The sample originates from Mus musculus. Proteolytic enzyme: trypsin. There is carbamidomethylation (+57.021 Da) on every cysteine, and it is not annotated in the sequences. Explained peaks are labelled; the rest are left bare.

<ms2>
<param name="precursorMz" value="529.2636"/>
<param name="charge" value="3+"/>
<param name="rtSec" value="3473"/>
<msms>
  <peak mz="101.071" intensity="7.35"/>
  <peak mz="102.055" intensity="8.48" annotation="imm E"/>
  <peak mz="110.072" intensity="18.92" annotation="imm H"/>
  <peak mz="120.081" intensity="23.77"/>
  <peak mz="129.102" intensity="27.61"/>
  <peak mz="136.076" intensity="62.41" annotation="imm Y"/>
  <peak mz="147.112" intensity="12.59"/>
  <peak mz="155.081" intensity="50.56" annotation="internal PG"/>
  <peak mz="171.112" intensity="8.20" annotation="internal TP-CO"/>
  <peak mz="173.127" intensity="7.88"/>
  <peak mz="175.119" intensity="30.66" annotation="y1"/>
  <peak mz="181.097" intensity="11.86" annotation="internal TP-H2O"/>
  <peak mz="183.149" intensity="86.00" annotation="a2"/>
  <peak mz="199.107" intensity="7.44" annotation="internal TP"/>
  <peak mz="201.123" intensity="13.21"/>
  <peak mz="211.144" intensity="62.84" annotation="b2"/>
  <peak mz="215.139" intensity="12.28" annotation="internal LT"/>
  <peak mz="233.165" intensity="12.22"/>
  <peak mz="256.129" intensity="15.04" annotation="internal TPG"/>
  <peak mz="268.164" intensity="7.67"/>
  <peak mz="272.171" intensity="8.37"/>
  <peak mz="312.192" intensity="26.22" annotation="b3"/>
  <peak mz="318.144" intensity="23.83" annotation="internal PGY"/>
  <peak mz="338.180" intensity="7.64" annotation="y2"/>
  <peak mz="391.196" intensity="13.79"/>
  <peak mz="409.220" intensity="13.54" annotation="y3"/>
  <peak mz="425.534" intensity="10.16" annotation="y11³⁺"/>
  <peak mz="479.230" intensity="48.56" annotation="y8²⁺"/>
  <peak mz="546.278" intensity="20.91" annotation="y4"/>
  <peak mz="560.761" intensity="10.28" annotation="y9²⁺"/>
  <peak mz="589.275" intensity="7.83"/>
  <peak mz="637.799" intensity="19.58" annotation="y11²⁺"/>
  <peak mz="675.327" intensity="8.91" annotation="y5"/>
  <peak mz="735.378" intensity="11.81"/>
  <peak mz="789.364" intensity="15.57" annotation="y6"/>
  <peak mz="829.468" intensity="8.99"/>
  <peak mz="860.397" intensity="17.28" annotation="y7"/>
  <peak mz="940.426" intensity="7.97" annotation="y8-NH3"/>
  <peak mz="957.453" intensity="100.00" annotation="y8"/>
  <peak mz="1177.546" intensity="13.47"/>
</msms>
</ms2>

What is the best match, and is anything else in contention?
1. PLTPGYPANEHAYR	99%